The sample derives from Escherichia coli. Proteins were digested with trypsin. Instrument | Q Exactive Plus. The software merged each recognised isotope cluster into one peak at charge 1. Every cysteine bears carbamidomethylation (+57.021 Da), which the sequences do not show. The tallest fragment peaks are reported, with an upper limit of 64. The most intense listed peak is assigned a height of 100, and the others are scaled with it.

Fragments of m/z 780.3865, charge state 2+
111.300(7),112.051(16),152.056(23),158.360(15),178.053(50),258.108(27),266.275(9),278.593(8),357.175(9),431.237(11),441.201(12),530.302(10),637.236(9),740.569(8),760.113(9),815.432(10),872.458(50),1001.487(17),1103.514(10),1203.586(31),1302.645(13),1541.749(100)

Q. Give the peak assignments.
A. 431.237 = y(4), 530.302 = y(5) +V, 815.432 = y(8) +GLD, 872.458 = y(9) +G, 1001.487 = y(10) +E, 1203.586 = y(12) +TT, 1302.645 = y(13) +V, 258.108 = b(2) +QE, 357.175 = b(3) +V, 441.201 = b(4)-NH3

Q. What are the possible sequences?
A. QEVTTEGGLDVAGQR (99%)

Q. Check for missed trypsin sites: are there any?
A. There are none.

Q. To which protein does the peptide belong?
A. Pyridoxine 5'-phosphate synthase (pdxJ, P0A795), residues 99 to 113.

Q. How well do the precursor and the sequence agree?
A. The mass error is -0.2 ppm, as the calculated m/z is 780.3866.

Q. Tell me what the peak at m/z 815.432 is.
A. Peak m/z 815.432 -> y(8): the last 8 residues (GLDVAGQR), charge 1+.